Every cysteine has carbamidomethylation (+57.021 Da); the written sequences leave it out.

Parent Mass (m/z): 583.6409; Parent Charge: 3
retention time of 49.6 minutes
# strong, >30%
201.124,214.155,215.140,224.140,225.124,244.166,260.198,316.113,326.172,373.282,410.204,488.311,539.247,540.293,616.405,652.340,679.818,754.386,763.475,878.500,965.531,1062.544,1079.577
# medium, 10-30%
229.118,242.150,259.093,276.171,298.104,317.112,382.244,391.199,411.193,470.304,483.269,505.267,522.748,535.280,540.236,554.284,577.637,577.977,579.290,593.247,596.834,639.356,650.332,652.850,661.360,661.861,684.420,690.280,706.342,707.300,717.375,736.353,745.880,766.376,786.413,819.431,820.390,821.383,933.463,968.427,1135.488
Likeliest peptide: QLGEEINSDFKDILK
Certainty: firm
Next best: none found
PTMs: none
Calculated monoisotopic mass: 1747.8992 Da
Intensity explained: 74%
Bonds covered: 11 of 14
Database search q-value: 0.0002
Order taken from the database: Q1-L2, G3-E4, L14-K15
Annotation: 201.124 = internal DI-28 | 214.155 = a2 | 224.140 = b2-18 | 225.124 = b2-17 | 229.118 = internal DI | 242.150 = b2 | 259.093 = internal EE | 260.198 = y2 | 276.171 = internal FK | 298.104 = internal GEE-18 | 316.113 = internal GEE | 317.112 = internal NSD | 373.282 = y3 | 382.244 = y6(2+) | 391.199 = internal DFK | 410.204 = b4-18 | 411.193 = b4-17 | 470.304 = y4-18 | 483.269 = y8(2+) | 488.311 = y4 | 539.247 = b5-18 | 540.236 = b5-17 | 540.293 = y9(2+) | 577.637 = precursor-18(3+) | 577.977 = precursor-18(3+) isotope | 596.834 = y10(2+) | 616.405 = y5 | 652.340 = b6-18 | 652.850 = y11-17(2+) | 661.360 = y11(2+) | 661.861 = y11(2+) isotope | 679.818 = b12-18(2+) | 736.353 = b13-18(2+) | 745.880 = y13-17(2+) | 754.386 = y13(2+) | 763.475 = y6 | 766.376 = b7-18 | 878.500 = y7 | 965.531 = y8 | 968.427 = b9-18 | 1062.544 = y9-17 | 1079.577 = y9

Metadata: The sample originates from Galleria mellonella. Saliva diluted in Tris-Cl/NaCl/DTT/glycerol buffer; tryptic peptides separated on Easy-nLC 1000 with PepMap C18 (15 cm), 60 min gradient; Q Exactive HF, data-dependent top-15 HCD, positive mode; Sequest/Proteome Discoverer search. The sample: material: saliva; time: larva; medium: beeswax. The sample was digested using trypsin. The mass spectrometer was Q Exactive HF.